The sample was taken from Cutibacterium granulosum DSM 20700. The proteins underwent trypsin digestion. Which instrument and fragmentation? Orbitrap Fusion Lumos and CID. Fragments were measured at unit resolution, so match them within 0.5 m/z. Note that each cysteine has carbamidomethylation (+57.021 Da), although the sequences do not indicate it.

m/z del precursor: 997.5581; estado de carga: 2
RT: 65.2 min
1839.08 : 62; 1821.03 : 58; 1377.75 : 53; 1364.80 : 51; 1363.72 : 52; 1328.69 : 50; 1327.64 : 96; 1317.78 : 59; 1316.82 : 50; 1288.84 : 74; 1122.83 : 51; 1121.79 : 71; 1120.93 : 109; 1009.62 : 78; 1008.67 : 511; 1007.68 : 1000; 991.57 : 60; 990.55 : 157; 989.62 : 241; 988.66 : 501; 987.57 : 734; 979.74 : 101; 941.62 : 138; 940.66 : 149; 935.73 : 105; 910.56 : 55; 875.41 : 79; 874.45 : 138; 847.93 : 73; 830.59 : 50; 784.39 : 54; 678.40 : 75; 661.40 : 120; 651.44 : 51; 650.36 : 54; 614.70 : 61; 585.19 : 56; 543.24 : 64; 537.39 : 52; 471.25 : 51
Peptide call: RGGIAVLPQDIPVPFVCR (90%)
Modifications: only the fixed ones; Formula: C90H148N26O23S; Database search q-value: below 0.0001; Order not shown by the fragments: R1-L7, P8-D10, P12-V13, P14-V16, C17-R18
Ions assigned: 537.39 is b6-17 | 650.36 is b7-17 | 661.40 is y5-17 | 678.40 is y5 | 830.59 is b16^2 | 874.45 is y7 | 979.74 is a10 | 987.57 is y8 | 1007.68 is b10 | 1008.67 is b10 M+1 | 1120.93 is b11 | 1121.79 is b11 M+1 | 1288.84 is a13 | 1316.82 is b13 | 1327.64 is y11 | 1328.69 is y11 M+1 | 1821.03 is y17-17